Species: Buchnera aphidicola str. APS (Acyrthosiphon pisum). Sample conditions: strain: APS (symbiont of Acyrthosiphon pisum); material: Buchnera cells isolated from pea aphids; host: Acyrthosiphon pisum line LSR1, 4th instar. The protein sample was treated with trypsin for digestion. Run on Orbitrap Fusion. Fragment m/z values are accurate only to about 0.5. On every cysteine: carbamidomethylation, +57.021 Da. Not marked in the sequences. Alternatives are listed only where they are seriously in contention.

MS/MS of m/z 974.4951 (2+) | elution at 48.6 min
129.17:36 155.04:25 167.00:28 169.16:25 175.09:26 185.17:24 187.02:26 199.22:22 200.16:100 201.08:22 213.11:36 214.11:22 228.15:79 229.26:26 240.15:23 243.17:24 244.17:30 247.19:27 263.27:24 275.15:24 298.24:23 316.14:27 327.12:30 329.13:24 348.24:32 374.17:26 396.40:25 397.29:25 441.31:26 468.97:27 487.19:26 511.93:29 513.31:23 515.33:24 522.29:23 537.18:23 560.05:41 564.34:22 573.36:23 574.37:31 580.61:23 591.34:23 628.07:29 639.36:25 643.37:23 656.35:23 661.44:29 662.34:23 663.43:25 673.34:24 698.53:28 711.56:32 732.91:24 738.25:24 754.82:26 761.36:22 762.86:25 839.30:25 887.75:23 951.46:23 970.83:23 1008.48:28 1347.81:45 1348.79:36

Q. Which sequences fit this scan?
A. NIVNCPSLVFDDIISNK
How sure: confident, 99%
Not ruled out: none

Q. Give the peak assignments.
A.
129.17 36 y1-H2O
155.04 25 ?
167.00 28 ?
169.16 25 ?
175.09 26 ?
185.17 24 ?
187.02 26 ?
199.22 22 ?
200.16 100 a2
201.08 22 ?
213.11 36 ?
214.11 22 ?
228.15 79 b2
229.26 26 ?
240.15 23 ?
243.17 24 y2-H2O
244.17 30 y2-NH3
247.19 27 ?
263.27 24 ?
275.15 24 ?
298.24 23 ?
316.14 27 ?
327.12 30 b3
329.13 24 ?
348.24 32 y3
374.17 26 ?
396.40 25 ?
397.29 25 ?
441.31 26 b4
468.97 27 ?
487.19 26 ?
511.93 29 ?
513.31 23 ?
515.33 24 ?
522.29 23 ?
537.18 23 ?
560.05 41 ?
564.34 22 ?
573.36 23 a5 or y10-H2O^2
574.37 31 y5
580.61 23 ?
591.34 23 ?
628.07 29 ?
639.36 25 ?
643.37 23 ?
656.35 23 ?
661.44 29 ?
662.34 23 ?
663.43 25 ?
673.34 24 ?
698.53 28 ?
711.56 32 ?
732.91 24 ?
738.25 24 ?
754.82 26 ?
761.36 22 ?
762.86 25 ?
839.30 25 ?
887.75 23 ?
951.46 23 y8
970.83 23 ?
1008.48 28 ?
1347.81 45 y12
1348.79 36 y12+i

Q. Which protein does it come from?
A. Ribonucleoside-diphosphate reductase subunit beta (nrdB, P57275), residues 129 to 145.